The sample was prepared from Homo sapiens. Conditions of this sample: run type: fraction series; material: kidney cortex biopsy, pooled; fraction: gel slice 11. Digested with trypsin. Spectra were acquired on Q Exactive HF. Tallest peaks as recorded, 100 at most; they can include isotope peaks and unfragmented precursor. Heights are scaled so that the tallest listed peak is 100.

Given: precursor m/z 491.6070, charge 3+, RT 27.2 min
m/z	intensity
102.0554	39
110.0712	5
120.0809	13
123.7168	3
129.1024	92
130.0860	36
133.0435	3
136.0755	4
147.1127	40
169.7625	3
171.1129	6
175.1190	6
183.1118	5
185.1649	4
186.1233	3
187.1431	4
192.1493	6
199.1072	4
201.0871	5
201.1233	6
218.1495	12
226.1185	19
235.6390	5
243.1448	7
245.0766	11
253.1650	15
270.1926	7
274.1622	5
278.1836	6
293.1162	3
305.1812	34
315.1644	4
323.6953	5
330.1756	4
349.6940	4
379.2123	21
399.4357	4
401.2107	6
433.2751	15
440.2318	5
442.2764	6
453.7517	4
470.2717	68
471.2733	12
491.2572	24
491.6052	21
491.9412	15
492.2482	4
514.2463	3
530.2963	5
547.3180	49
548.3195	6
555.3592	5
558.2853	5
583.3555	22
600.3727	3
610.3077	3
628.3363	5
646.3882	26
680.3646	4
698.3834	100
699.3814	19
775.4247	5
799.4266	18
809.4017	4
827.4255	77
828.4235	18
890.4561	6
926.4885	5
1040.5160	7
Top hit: LRAELDEVNKSAK, probability 0.99
Monoisotopic mass: 1471.7995 Da
Precursor error: -0.2 ppm
Intensity explained: 84%
Cleavages seen: 11 of 12
Protein's organism: Homo sapiens
Observed mass: 1471.799 Da
Stretches of unproven order: A3-E4
Marked peaks: 698.38 b6, 129.10 y1-H2O, 827.43 b7, 470.27 b4, 547.32 y5, 147.11 y1, 102.06 immonium E, 130.09 y1-NH3, 305.18 y3, 646.39 y6, 583.36 b5, 491.61 p+++, 379.21 y7-H2O++, 699.38 b6 isotope, 799.43 a7, 828.42 b7 isotope, 433.28 y4, 491.94 p+++ isotope, 253.17 b2-NH3, 218.15 y2, 471.27 b4 isotope, 245.08 int(DE), 270.19 b2, 243.14 int(NK), 548.32 y5 isotope, 442.28 a4, 401.21 int(NKSA), 890.46 y8, 201.12 y2-NH3, 274.16 y5++, 235.64 b4++, 775.42 y7, 555.36 a5, 323.70 y6++, 201.09 int(AE), 628.34 b11++, 926.49 b8, 530.30 y5-NH3, 558.29 y10-NH3++, 349.69 b6++, 330.18 int(NKS), 680.36 y12++